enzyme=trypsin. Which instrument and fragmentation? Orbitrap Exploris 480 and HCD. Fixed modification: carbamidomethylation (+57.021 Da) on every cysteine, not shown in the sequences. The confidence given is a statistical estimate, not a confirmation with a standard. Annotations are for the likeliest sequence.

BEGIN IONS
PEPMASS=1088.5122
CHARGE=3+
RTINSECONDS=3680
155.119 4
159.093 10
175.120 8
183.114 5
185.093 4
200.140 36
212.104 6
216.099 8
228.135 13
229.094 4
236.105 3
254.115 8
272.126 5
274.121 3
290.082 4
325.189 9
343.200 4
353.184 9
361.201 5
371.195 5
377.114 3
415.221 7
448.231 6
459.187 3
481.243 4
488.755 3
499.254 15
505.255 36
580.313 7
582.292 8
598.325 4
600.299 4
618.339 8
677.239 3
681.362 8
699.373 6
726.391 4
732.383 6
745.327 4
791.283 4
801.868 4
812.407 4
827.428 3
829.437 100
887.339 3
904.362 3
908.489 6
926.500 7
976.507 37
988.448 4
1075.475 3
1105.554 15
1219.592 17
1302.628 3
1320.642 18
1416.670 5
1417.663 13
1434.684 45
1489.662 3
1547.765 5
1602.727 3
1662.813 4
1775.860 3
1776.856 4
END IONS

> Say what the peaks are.
159.093 Imm-W; 175.120 y1; 185.093 internal PS; 200.140 a2; 212.104 internal PN; 216.099 internal NT; 228.135 b2; 229.094 internal NN; 254.115 internal PSS-18; 272.126 internal PSS; 274.121 internal SW; 290.082 internal CE; 325.189 b3; 361.201 y2; 371.195 internal PSSV; 377.114 internal CES; 415.221 y7^2+; 448.231 y3; 459.187 internal NTNE; 481.243 b5-18; 488.755 y8^2+; 499.254 b5; 505.255 y4; 580.313 b6-18; 598.325 b6; 600.299 internal PSSVQT; 618.339 y5; 732.383 y6; 812.407 y7-17; 827.428 b8; 829.437 y7; 908.489 b9-18; 926.500 b9; 976.507 y8; 1105.554 y9; 1219.592 y10; 1302.628 y11-18; 1320.642 y11; 1416.670 y12-18; 1417.663 y12-17; 1434.684 y12; 1547.765 y13; 1602.727 b14; 1775.860 y15; 1776.856 y15 M+1

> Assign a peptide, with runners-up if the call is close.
{"NLPSSVQTVCESWNNINTNEFPNIGSWR": "98%"}

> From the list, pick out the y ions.
y1, y2, y3, y4, y5, y6, y7, y8, y9, y10, y11, y12, y13 and y15.

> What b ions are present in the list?
b2, b3, b5, b6, b8, b9 and b14.

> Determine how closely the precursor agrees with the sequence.
theoretical_mz=1088.5107; error=+1.4 ppm.

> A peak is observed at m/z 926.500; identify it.
m/z 926.500 is labelled b9, which refers to the first 9 residues (NLPSSVQTV), charge 1+.